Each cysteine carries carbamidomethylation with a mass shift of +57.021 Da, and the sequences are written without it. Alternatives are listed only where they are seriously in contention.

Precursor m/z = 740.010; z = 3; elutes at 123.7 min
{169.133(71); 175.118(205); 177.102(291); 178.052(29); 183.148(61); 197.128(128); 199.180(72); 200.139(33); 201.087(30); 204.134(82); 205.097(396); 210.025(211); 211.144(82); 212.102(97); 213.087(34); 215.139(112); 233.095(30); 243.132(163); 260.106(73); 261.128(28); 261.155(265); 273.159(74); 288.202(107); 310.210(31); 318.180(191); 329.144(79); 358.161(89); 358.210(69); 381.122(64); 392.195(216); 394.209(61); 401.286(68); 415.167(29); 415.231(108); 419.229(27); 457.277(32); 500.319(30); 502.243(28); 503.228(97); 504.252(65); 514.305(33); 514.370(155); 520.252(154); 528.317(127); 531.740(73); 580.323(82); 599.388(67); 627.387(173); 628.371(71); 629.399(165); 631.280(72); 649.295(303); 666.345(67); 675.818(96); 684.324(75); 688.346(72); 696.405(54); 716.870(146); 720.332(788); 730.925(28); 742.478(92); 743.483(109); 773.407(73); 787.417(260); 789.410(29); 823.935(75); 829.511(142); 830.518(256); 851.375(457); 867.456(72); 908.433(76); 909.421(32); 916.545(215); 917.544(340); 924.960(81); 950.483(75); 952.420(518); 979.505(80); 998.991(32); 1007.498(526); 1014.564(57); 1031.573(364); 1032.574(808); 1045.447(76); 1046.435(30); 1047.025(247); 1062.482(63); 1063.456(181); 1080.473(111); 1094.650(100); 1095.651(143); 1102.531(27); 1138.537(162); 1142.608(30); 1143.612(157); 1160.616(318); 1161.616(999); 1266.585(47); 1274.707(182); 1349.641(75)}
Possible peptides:
1) VPLFGICYGMQTMAEQMGGK | 0.98
Modified residues: only the fixed ones
Explained intensity: 40%
Precursor neutral mass: 2217.008 Da
Residues whose order the peaks leave open: V1-P2, G19-K20
Fragment annotation: 169.133 is a2, 197.128 is b2, 204.134 is y2, 261.155 is y3, 310.210 is b3, 318.180 is int. LFG, 329.144 is int. AEQ, 358.210 is int. PLF, 381.122 is int. CYG, 392.195 is y4, 415.231 is int. PLFG, 457.277 is b4, 503.228 is y5-NH3, 514.305 is b5, 520.252 is y5, 528.317 is int. PLFGI, 531.740 is y10-H2O++, 599.388 is a6, 627.387 is b6, 631.280 is y6-H2O, 649.295 is y6, 688.346 is int. PLFGIC, 720.332 is y7, 787.417 is b7, 851.375 is y8, 950.483 is b8, 952.420 is y9, 979.505 is a9, 1007.498 is b9, 1063.456 is y10-NH3, 1080.473 is y10, 1138.537 is b10, 1266.585 is b11, 1349.641 is b12-H2O

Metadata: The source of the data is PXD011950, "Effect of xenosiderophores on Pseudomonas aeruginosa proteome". The sample was prepared from Pseudomonas aeruginosa PAO1. Experimental condition: strain: PAO1; material: cell lysate; medium: iron-starvation medium. The peptides come from proteins digested with trypsin. The experiment used Q Exactive as its mass spectrometer.